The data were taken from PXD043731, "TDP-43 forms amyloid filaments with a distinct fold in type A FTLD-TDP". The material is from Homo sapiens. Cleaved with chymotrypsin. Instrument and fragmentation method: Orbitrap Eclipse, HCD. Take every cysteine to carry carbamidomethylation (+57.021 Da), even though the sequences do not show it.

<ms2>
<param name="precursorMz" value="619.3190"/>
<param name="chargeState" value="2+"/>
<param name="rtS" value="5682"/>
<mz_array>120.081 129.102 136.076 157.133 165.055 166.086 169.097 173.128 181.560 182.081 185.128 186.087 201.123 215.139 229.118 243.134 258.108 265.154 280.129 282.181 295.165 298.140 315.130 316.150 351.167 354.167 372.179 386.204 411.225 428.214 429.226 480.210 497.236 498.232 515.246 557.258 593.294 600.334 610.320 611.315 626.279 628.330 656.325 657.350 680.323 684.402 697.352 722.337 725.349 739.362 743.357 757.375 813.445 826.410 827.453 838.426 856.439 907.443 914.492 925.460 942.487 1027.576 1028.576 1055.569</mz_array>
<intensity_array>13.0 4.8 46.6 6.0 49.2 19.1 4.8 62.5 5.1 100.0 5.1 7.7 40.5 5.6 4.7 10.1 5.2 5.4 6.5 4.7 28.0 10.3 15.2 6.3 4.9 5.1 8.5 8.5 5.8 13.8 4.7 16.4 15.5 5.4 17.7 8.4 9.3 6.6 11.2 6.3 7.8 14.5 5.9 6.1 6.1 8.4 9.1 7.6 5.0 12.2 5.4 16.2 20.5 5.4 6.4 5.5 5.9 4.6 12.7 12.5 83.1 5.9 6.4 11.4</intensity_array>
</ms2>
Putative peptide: SIGQEIEVSLY
Reliability: 99%
Not ruled out: -
Mods: none
Monoisotopic mass: 1236.6238 Da
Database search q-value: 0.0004
Protein match: Vesicle-fusing ATPase (NSF, P46459)
Protein positions: 73-83
Protein's organism: Homo sapiens
Stretches of unproven order: S1-I2, G3-Q4
Peak assignments:
- immonium Y, 136.08
- a2, 173.13
- y1, 182.08
- int(GQ), 186.09
- b2, 201.12
- int(EI-CO), 215.14
- int(EV), 229.12
- int(EI), 243.13
- int(QE), 258.11
- y2, 295.17
- int(EVS-H2O), 298.14
- int(GQE), 315.13
- int(EVS), 316.15
- int(EIE-H2O), 354.17
- int(EIE), 372.18
- b4, 386.20
- int(IGQE), 428.21
- b5-H2O, 497.24
- b5, 515.25
- a6, 600.33
- b6, 628.33
- b7-H2O, 739.36
- b7, 757.38
- b8-H2O, 838.43
- b8, 856.44
- b9-H2O, 925.46